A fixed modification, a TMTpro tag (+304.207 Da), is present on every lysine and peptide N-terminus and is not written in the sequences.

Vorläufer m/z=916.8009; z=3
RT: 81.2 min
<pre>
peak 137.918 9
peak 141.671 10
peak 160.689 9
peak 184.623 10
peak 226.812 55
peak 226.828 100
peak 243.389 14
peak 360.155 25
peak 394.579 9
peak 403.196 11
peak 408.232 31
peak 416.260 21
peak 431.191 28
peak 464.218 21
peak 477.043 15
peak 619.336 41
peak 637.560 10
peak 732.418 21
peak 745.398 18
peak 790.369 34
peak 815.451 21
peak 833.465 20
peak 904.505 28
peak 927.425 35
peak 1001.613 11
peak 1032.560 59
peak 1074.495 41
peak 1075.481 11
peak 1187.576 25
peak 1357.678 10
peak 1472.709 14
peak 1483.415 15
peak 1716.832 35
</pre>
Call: AENITAQPFDAVIFHGDSDQLR
Assignment confidence: 99%
Molecular formula: C115[13C]7H187N31[15N]2O39 | Calculated mass: 2747.3839 Da | Matched intensity: 59% | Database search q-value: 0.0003
Explained peaks:
<pre>
peak 137.918 9 none
peak 141.671 10 none
peak 160.689 9 none
peak 184.623 10 none
peak 226.812 55 none
peak 226.828 100 none
peak 243.389 14 none
peak 360.155 25 internal PFD
peak 394.579 9 none
peak 403.196 11 none
peak 408.232 31 none
peak 416.260 21 y3
peak 431.191 28 internal PFDA
peak 464.218 21 y8(2+)
peak 477.043 15 none
peak 619.336 41 b3
peak 637.560 10 none
peak 732.418 21 b4
peak 745.398 18 none
peak 790.369 34 y7
peak 815.451 21 b5-H2O
peak 833.465 20 b5
peak 904.505 28 b6
peak 927.425 35 y8
peak 1001.613 11 none
peak 1032.560 59 b7
peak 1074.495 41 y9
peak 1075.481 11 none
peak 1187.576 25 y10
peak 1357.678 10 y12
peak 1472.709 14 y13
peak 1483.415 15 none
peak 1716.832 35 y15
</pre>

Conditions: Cleaved with trypsin. MS/MS acquired on Orbitrap Fusion Lumos.